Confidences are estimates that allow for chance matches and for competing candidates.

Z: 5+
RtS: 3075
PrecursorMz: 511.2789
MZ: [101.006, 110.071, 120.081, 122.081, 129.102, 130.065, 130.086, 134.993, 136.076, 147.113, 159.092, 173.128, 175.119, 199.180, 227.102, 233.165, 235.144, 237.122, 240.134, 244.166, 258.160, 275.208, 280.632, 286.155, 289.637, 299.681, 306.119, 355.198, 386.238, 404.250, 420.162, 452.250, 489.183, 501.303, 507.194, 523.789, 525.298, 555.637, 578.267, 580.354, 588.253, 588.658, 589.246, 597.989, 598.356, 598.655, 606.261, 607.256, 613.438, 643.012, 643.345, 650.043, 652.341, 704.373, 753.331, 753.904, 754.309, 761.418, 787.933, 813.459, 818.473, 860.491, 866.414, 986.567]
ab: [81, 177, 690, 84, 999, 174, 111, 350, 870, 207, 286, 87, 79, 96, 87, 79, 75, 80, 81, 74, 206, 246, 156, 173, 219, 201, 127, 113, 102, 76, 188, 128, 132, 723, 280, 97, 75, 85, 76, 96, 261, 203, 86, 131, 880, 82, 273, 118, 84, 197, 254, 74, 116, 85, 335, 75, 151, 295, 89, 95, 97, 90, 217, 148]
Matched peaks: {"110.071": "immonium H", "120.081": "immonium F", "129.102": "y1-H2O", "130.086": "y1-NH3", "136.076": "immonium Y", "147.113": "y1", "159.092": "immonium W", "227.102": "int(PE)", "258.160": "int(VW-CO)", "275.208": "y2", "286.155": "int(VW)", "299.681": "y5++", "306.119": "b3", "355.198": "int(PEK)", "386.238": "y3-H2O", "404.250": "y3", "420.162": "b4", "452.250": "int(PPEK)", "489.183": "b5-H2O", "501.303": "y4", "507.194": "b5", "523.789": "y8++", "525.298": "y13+++", "578.267": "a6", "588.253": "b6-H2O", "597.989": "b16+++", "598.356": "y5", "606.261": "b6", "652.341": "b17+++", "704.373": "b13++", "753.331": "b7", "753.904": "b14++", "761.418": "y6", "860.491": "y7", "866.414": "b8"}
Best hit: [Gln->pyro-Glu]-QGHNSVFLIKGDKVWVYPPEKK, firm
Modified residues: cyclisation to pyroglutamate on the N-terminus | Calculated mass: 2551.3587 Da | Error: -0.2 ppm | Backbone bonds with an ion: 16 of 21 | Source protein: Hemopexin (HPX, P02790) | Protein's organism: Homo sapiens | Observed mass: 2551.358 Da | Order taken from the database: Q1-H3, K10-K13

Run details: The sample was sourced from Homo sapiens. The sample: run type: fraction series; material: ureter tissue; clinical group: healthy; extract: whole tissue protein extract, OFFGel isoelectric focusing prefractionation, tryptic digest; method: Q Exactive, 120 min reversed-phase gradient, DDA; fraction: OFFGel fraction 5. Digestion enzyme: trypsin. Fragmented using HCD.